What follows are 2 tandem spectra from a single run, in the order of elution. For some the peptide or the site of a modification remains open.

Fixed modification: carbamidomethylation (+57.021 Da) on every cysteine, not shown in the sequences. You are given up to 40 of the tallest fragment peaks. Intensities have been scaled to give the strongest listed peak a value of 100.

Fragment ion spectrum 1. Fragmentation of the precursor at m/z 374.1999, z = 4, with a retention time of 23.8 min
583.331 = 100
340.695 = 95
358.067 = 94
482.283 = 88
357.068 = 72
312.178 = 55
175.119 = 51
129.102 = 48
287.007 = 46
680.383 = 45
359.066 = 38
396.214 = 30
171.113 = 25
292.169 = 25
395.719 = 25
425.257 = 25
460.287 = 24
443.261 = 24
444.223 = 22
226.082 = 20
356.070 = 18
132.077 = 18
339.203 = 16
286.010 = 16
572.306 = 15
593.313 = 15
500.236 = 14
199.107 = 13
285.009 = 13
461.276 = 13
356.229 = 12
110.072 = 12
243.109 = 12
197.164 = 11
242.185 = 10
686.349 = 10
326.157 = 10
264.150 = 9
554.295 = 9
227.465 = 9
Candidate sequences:
1. KINSQ(+0.98)NQPTGIHR | 85%
2. KINSQN(+0.98)QPTGIHR | 10%
Positional isomers that this scan does not fully resolve.
Mods: deamidation on Q5 | Order taken from the database: K1-I2
Peak assignments for the first candidate:
110.072 → immonium H
171.113 → internal GI
175.119 → y1
199.107 → internal PT
227.465 → y6^3
242.185 → b2
243.109 → internal NQ
292.169 → y5^2
312.178 → y2
339.203 → b3-NH3
340.695 → y6^2
356.229 → b3
395.719 → y7-H2O^2
396.214 → y7-NH3^2
425.257 → y3
443.261 → b4
482.283 → y4
554.295 → b5-H2O
572.306 → b5
583.331 → y5
680.383 → y6
686.349 → b6

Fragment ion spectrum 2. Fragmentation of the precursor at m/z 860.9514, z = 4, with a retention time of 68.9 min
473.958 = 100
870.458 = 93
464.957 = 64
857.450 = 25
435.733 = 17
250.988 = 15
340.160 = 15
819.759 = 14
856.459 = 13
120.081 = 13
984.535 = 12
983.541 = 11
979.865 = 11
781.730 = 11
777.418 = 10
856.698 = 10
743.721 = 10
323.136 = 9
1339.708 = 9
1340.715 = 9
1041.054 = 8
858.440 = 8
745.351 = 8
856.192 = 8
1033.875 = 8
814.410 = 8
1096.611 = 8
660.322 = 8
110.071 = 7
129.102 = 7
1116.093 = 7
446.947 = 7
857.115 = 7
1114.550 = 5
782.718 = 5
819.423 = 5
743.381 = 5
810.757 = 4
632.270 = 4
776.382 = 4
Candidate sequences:
1. (+42.01)-NGQYELIIQLHEKEQHVQDIIPINSHFR | 60%
2. something unlisted | 40%
Peak assignments:
110.071 → immonium H
120.081 → immonium F
435.733 → y7^2
660.322 → y5
856.698 → precursor-NH3^4
870.458 → y7
983.541 → y8
1033.875 → y25^3
1096.611 → y9
1339.708 → y11
1340.715 → y11 iso1

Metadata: Species of origin: Homo sapiens. Proteolytic enzyme: trypsin. Fragmentation type: HCD.